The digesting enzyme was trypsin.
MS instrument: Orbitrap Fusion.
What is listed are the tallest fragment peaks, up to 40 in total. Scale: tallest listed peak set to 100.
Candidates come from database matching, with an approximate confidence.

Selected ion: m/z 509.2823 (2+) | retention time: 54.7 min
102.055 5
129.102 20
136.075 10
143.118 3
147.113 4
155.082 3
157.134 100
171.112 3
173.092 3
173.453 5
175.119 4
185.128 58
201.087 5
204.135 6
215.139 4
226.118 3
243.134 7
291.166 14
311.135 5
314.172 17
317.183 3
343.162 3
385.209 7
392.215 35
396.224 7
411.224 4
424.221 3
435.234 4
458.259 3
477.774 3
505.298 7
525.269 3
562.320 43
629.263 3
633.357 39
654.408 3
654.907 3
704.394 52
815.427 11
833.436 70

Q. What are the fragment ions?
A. immonium E at 102.055; y1-H2O at 129.102; internal-GI-CO at 143.118; y1 at 147.113; a2 at 157.134; internal-GI at 171.112; internal-EA-CO at 173.092; b2 at 185.128; internal-EA at 201.087; y2 at 204.135; internal-IT at 215.139; internal-LE at 243.134; y3 at 291.166; b3 at 314.172; y7^2+ at 317.183; b4 at 385.209; y4 at 392.215; y5 at 505.298; y6 at 562.320; y7 at 633.357; y8 at 704.394; y9-H2O at 815.427; y9 at 833.436

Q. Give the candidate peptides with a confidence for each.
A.
#1 ALEAAGITSGK (99%)

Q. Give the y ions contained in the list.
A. y1, y2, y3, y4, y5, y6, y7, y8 and y9.

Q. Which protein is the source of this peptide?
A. Periplasmic binding protein domain-containing protein (CLOSTASPAR_05152, C0D7A5, [Clostridium] asparagiforme), residues 170 to 180; it is shared, with other genes numbering 1.

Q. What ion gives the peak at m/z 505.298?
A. Ion y5 is the peak at m/z 505.298: the last 5 residues (ITSGK), charge 1+.

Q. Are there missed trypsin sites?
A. Missed sites: 0.